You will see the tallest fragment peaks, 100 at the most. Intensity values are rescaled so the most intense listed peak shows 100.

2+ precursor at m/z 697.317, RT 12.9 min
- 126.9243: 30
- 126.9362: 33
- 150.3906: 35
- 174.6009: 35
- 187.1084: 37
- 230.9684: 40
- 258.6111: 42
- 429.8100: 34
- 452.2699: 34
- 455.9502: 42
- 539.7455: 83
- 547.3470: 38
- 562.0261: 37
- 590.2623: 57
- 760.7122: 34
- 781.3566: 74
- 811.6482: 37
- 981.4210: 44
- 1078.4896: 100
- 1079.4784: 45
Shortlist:
1. DVTPEATTSVCDR, probability 90%
Modified residues: none | Formula: C55H92N16O24S | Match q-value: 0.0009 | Source protein: MogA/MoaB family molybdenum cofactor biosynthesis protein (CPZ25_005550, A0A4P9C691) | Residues the ladder does not order: D1-V2, E5-A6, T7-R13
Peak labels: 1078.4896 is y10 | 539.7455 is y10^2 | 781.3566 is y7 | 590.2623 is y11^2 | 981.4210 is y9 | 187.1084 is a2

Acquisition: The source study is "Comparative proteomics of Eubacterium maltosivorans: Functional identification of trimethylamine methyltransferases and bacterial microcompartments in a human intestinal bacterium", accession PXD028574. Sample species: Eubacterium maltosivorans. Experimental condition: material: cells; medium: basal medium with 2.5 g/L peptone and 2.5 g/L yeast extract; time: late exponential phase. Protease used: trypsin. MS2 spectra: HCD, acquired on Orbitrap Exploris 480.